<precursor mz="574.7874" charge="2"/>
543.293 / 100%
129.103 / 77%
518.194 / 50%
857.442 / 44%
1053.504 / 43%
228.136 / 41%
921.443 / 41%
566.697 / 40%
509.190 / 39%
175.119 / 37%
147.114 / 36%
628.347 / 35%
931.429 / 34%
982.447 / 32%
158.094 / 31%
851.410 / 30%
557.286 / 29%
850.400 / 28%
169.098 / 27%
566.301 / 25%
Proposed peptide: INAGEM[+15.9949]AEVAK
Confidence: 0.90
Molecular formula: C47H81N13O18S
Monoisotopic mass: 1147.5543 Da
Mass error: +5.2 ppm
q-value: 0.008
Protein: Uncharacterized protein (DEACI_1894, A0A8S0X505)
Protein positions: 86-96
Protein's organism: Acididesulfobacillus acetoxydans
Observed mass: 1147.560 Da
Order not fixed by the main ion series: I1-N2, G4-V9
Matched peaks: 129.103 y1-H2O; 147.114 y1; 228.136 b2; 850.400 y8; 851.410 y8 M+1; 857.442 y9-CH4SO; 921.443 y9; 931.429 b9

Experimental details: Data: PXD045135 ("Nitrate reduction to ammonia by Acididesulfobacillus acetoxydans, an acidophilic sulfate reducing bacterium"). The sample material stems from Acididesulfobacillus acetoxydans. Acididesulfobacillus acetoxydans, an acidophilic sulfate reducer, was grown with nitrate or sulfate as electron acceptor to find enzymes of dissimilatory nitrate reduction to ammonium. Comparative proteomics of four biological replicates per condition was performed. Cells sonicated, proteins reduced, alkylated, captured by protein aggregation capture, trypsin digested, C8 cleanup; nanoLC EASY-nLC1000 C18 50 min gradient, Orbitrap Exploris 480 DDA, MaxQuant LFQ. The sample: strain: DSM 29876; material: cells; medium: anoxic basal medium with glycerol and yeast extract; time: mid-exponential phase; treatment: nitrate as electron acceptor (20 mM nitrate). Enzymatic digestion was performed using trypsin. Instrument = Orbitrap Exploris 480; fragmentation = HCD.